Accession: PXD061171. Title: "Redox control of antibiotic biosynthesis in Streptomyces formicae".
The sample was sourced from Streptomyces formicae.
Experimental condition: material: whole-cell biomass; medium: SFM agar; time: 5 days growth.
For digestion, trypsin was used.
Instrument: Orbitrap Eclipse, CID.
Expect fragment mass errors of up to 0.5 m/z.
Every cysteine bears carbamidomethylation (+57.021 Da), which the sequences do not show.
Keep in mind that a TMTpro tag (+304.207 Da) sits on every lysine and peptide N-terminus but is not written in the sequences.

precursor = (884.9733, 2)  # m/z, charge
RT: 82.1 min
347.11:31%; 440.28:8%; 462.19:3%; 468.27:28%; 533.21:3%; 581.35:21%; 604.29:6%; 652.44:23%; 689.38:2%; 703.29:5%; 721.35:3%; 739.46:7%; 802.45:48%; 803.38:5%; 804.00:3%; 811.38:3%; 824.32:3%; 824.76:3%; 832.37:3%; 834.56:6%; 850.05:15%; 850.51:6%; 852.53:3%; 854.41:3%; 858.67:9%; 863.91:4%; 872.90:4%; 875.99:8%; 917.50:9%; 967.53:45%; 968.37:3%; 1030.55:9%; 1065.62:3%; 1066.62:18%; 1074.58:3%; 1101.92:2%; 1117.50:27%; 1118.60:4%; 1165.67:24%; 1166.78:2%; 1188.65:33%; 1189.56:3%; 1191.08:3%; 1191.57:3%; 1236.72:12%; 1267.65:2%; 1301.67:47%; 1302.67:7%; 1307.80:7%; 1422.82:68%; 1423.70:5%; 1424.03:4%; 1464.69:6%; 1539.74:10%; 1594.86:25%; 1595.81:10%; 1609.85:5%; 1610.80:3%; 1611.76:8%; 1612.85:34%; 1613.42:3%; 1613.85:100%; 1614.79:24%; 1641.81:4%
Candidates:
* YLASLDVVAADGDR, probability 99%
PTMs: only the fixed ones
Error: -0.4 ppm
Source protein: O-methyltransferase (KY5_8024, A0A291QN97)
Position in protein: 301-314
Organism: Streptomyces formicae
Fragment matches:
ion	m/z
b11	1422.82
y8	802.45
y13	1301.67
b6	967.53
y12	1188.65
y3	347.11
b1	468.27
y11	1117.50
b13	1594.86
b8	1165.67
b3	652.44
b2	581.35
b7	1066.62
b9	1236.72
b13 iso1	1595.81
y10	1030.55
y9	917.50
a1	440.28
parent-H2O^2	875.99
b4	739.46
b10	1307.80
y13 iso1	1302.67
y6	604.29
b5-H2O	834.56
b11 iso1	1423.70
y8 iso1	803.38
y7	703.29
y11 iso1	1118.60
y12 iso1	1189.56
b5	852.53
b4-H2O	721.35
y5	533.21
y4	462.19
b6 iso1	968.37
b8 iso1	1166.78